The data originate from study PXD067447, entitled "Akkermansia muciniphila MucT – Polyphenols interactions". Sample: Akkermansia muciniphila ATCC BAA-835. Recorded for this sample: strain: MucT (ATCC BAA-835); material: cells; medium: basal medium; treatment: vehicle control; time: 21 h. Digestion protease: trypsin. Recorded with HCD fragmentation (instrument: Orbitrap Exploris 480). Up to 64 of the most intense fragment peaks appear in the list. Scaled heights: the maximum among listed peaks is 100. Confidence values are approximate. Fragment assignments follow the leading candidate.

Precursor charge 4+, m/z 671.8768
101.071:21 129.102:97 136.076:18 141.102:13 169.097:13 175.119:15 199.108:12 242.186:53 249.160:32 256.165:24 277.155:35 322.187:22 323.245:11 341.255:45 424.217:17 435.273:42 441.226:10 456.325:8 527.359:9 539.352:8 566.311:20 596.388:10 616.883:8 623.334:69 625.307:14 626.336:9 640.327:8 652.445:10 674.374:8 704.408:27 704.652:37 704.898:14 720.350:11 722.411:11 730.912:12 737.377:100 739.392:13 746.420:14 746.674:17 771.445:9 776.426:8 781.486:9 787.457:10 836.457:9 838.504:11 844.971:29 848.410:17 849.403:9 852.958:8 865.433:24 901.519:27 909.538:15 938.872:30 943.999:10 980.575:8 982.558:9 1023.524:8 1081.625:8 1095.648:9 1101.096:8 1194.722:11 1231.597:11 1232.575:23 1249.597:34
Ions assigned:
m/z 101.07: immonium Q
m/z 175.12: y1
m/z 199.11: internal PT
m/z 242.19: b2
m/z 322.19: y2
m/z 323.25: b3-H2O
m/z 341.26: b3
m/z 435.27: y3
m/z 539.35: b5
m/z 566.31: y4
m/z 623.33: y5
m/z 625.31: y11(2+)
m/z 652.45: b6
m/z 720.35: y6-NH3
m/z 737.38: y6
m/z 781.49: b7
m/z 838.50: b8
m/z 848.41: y7-NH3
m/z 852.96: y15(2+)
m/z 865.43: y7
m/z 901.52: b18-H2O(2+)
m/z 909.54: b9
m/z 944.00: y18-NH3(2+)
m/z 980.58: b10
m/z 1081.63: b11
m/z 1194.72: b12
m/z 1231.60: y11-H2O
m/z 1232.58: y11-NH3
m/z 1249.60: y11
Peptide call: LKVPTLEGAATIKLPEGTQNGMIFR (98%)
PTMs: none
Elemental formula: C120H202N32O35S
Error: +1.9 ppm
Matched intensity: 53%
Bond coverage: 18 of 24
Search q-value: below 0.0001
Protein match: Chaperone protein DnaJ (dnaJ, B2UL09)
Organism: Akkermansia muciniphila
Stretches of unproven order: L1-K2, P4-T5, K13-L14, P15-T18